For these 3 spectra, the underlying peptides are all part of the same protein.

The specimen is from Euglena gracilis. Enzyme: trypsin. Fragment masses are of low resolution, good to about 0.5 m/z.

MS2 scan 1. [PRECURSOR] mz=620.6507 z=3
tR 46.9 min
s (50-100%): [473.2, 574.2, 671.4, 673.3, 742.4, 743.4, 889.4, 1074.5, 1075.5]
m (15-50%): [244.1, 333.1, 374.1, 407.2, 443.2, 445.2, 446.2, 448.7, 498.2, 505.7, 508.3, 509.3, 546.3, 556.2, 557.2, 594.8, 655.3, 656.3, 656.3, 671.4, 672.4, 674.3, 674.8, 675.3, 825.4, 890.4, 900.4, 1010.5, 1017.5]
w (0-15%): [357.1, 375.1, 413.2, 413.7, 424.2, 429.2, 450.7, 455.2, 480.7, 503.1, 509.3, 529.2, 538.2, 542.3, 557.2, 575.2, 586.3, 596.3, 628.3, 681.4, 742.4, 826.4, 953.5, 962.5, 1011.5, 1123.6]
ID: TVNQMVIGGAM(ox)AYTFLK [99%]
Ions assigned: 407.2 [y(3)] | 413.2 [b(8)-H2O²⁺] | 443.2 [b(4)] | 445.2 [y(7)²⁺] | 450.7 [b(9)²⁺] | 480.7 [y(8)²⁺] | 508.3 [y(4)] | 538.2 [y(10)²⁺] | 546.3 [a(5)] | 556.2 [b(5)-H2O] | 557.2 [b(5)-NH3] | 574.2 [b(5)] | 575.2 [b(5) isotope] | 594.8 [y(11)²⁺] | 655.3 [b(6)-H2O] | 671.4 [y(5)] | 673.3 [b(6)] | 674.3 [b(6) isotope] | 742.4 [y(6)] | 825.4 [b(8)-H2O] | 889.4 [y(7)] | 890.4 [y(7) isotope] | 900.4 [b(9)] | 953.5 [b(10)-H2O] | 1017.5 [y(9)] | 1074.5 [y(10)]

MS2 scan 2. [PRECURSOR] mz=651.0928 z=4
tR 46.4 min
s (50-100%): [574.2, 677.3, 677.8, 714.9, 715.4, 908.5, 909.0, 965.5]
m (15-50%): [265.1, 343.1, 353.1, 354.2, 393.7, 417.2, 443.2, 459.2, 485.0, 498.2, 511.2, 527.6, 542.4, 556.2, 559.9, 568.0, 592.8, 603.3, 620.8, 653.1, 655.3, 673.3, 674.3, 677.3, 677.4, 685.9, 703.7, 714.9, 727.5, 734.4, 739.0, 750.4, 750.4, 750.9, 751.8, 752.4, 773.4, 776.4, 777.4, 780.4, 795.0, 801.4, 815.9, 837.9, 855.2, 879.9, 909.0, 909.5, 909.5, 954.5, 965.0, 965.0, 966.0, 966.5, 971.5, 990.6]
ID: TVNQMVIGGAMAYTFLKAQGKSTGK [99%]
Ions assigned: 443.2 [b(4)] | 556.2 [b(5)-H2O] | 574.2 [b(5)] | 655.3 [b(6)-H2O] | 673.3 [b(6)] | 715.4 [y(13)²⁺] | 750.9 [y(14)²⁺] | 776.4 [y(8)] | 815.9 [y(15)²⁺] | 879.9 [y(17)²⁺] | 908.5 [y(18)²⁺] | 954.5 [b(10)-NH3] | 965.5 [y(19)²⁺] | 971.5 [b(10)]

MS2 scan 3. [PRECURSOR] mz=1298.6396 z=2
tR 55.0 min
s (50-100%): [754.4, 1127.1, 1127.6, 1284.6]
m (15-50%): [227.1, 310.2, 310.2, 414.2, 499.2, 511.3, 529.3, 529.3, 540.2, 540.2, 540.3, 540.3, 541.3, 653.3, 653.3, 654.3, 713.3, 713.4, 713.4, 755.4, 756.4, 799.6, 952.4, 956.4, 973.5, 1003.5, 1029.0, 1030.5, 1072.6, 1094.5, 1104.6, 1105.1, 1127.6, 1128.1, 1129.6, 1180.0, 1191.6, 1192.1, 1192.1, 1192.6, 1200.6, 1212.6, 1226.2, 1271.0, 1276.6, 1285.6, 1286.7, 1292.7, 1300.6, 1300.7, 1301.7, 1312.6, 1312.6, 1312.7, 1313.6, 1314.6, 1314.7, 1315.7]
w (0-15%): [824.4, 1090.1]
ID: DVEPVITSDENIPDDLMALDIGPK [99%]
Ions assigned: 227.1 [y(2)-NH3] | 414.2 [y(4)] | 511.3 [y(5)-H2O] | 529.3 [y(5)] | 540.2 [b(5)] | 653.3 [b(6)] | 713.4 [y(7)] | 754.4 [b(7)] | 755.4 [b(7) isotope] | 956.4 [b(9)] | 1029.0 [y(19)²⁺] | 1072.6 [y(10)] | 1127.6 [y(21)²⁺] | 1191.6 [y(22)²⁺] | 1284.6 [y(12)] | 1285.6 [y(12) isotope] | 1312.7 [b(12)]

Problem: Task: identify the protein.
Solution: Phosphoglycerate kinase (PGKS, Q66PT2).

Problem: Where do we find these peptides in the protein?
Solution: TVNQMVIGGAMAYTFLK (221-237), TVNQMVIGGAMAYTFLKAQGKSTGK (221-245), DVEPVITSDENIPDDLMALDIGPK (293-316).

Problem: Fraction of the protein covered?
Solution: In residues: 49 of 414, or 12%.